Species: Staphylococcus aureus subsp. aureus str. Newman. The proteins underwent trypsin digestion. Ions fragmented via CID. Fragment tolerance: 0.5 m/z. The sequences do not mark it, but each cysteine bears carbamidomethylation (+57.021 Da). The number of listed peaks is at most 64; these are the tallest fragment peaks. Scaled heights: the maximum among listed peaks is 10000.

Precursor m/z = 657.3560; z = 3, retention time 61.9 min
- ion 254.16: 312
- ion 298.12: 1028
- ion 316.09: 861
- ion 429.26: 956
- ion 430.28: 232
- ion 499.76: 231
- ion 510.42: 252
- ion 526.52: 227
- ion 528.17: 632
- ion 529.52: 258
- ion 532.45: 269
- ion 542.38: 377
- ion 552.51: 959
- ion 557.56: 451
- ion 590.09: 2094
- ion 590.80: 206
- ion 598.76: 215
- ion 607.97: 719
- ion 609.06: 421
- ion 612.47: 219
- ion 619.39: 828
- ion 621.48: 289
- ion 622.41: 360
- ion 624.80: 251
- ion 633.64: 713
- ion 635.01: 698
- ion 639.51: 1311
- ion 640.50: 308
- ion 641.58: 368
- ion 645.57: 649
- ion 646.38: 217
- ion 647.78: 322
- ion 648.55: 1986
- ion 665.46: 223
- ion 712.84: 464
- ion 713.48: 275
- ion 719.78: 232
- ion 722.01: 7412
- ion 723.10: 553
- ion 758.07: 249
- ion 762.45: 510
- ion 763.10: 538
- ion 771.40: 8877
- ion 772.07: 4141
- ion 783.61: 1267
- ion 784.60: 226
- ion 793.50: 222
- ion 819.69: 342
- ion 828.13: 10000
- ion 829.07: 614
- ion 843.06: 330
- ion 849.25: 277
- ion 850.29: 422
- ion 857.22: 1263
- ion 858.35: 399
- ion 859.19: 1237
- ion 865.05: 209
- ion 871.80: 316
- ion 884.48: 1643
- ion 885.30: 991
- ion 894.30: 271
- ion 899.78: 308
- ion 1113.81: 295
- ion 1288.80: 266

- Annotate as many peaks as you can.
  y14++ at 828.13; y13++ at 771.40; y12++ at 722.01; y15+++ at 590.09; y15++ at 884.48; b15++ at 859.19; b3-H2O at 298.12; y14+++ at 552.51; b4 at 429.26; b3 at 316.09; y16+++ at 619.39; y10++ at 607.97; b5 at 528.17; y2 at 254.16; b4 13C at 430.28; y8++ at 499.76; y11++ at 665.46

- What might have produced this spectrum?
  DSLLVIDSEK(+8)NDK(+8)NEVK(+8)
ID confidence: 99%

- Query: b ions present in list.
  b3, b4, b5 and b15.